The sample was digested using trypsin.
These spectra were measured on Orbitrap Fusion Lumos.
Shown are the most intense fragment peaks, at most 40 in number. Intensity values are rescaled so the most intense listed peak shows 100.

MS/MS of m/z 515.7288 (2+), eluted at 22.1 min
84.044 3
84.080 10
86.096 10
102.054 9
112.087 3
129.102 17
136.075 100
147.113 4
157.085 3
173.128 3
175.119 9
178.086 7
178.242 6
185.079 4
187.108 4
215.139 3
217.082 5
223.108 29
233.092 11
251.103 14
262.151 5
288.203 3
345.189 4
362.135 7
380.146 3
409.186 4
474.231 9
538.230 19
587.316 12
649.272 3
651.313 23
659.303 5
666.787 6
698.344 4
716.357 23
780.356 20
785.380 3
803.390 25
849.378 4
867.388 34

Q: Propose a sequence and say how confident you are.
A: YSELEM[Oxidation]SR (0.99)

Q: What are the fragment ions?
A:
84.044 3 E-H2O immonium
84.080 10 ?
86.096 10 L/I immonium
102.054 9 E immonium
112.087 3 R-NH3 immonium
129.102 17 ?
136.075 100 Y immonium
147.113 4 ?
157.085 3 ?
173.128 3 ?
175.119 9 y1
178.086 7 ?
178.242 6 ?
185.079 4 ?
187.108 4 ?
215.139 3 ?
217.082 5 internal SE
223.108 29 a2
233.092 11 b2-H2O
251.103 14 b2
262.151 5 y2
288.203 3 ?
345.189 4 y3-CH4SO
362.135 7 b3-H2O
380.146 3 b3
409.186 4 y3
474.231 9 y4-CH4SO
538.230 19 y4
587.316 12 y5-CH4SO
649.272 3 ?
651.313 23 y5
659.303 5 ?
666.787 6 ?
698.344 4 ?
716.357 23 y6-CH4SO
780.356 20 y6
785.380 3 ?
803.390 25 y7-CH4SO
849.378 4 y7-H2O
867.388 34 y7

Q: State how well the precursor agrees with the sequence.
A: The deviation from the calculated m/z of 515.7291 is -0.6 ppm.

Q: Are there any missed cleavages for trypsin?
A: It has none.

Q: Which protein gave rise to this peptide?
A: BAX inhibitor (BI)-1/YccA family protein (CUC04_06215, A0A2G9IGX8), residues 14 to 21; it is shared, with other genes numbering 9.